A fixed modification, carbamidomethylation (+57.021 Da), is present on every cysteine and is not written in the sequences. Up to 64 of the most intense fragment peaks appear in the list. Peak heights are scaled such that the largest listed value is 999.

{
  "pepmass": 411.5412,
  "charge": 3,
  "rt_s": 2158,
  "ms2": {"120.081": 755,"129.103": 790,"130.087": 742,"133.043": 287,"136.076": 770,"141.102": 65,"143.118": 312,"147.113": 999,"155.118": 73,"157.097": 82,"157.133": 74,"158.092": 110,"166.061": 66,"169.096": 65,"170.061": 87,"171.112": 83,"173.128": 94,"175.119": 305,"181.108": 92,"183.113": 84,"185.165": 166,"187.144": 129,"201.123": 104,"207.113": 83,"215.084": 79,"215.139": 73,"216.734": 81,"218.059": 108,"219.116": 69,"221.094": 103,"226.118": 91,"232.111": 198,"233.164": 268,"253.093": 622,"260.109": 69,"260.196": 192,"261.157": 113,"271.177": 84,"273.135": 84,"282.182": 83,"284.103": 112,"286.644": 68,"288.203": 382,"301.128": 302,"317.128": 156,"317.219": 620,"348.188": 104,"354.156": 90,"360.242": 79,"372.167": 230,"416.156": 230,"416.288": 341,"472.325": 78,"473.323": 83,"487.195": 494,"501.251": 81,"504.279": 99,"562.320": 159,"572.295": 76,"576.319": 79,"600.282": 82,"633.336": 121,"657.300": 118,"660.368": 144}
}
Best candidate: AYHDIGCVGLK
How sure: very strong
Elemental formula: C54H85N15O16S
Mass error: -0.1 ppm
Bond coverage: 8 of 10
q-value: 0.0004
Taxon: Proteus mirabilis
Ions assigned: y(1)-H2O+ at 129.103 | y(1)-NH3+ at 130.087 | imm C(cam) at 133.043 | imm Y at 136.076 | y(1)+ at 147.113 | a(2)+ at 207.113 | y(2)+ at 260.196 | internal GCV at 317.128 | y(3)+ at 317.219 | b(3)-H2O+ at 354.156 | b(3)+ at 372.167 | internal YHD at 416.156 | y(4)+ at 416.288 | b(4)+ at 487.195 | y(5)+ at 576.319 | b(5)+ at 600.282 | y(6)+ at 633.336 | b(6)+ at 657.300

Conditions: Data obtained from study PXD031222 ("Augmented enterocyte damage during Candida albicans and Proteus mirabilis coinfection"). The study's record names Candida albicans and Proteus mirabilis HI4320. Sample details: strain: HI4320; medium: KBM cell culture medium; treatment: none (unconditioned medium); time: 5 h. The protein sample was treated with trypsin for digestion. The mass spectrometer was Q Exactive HF.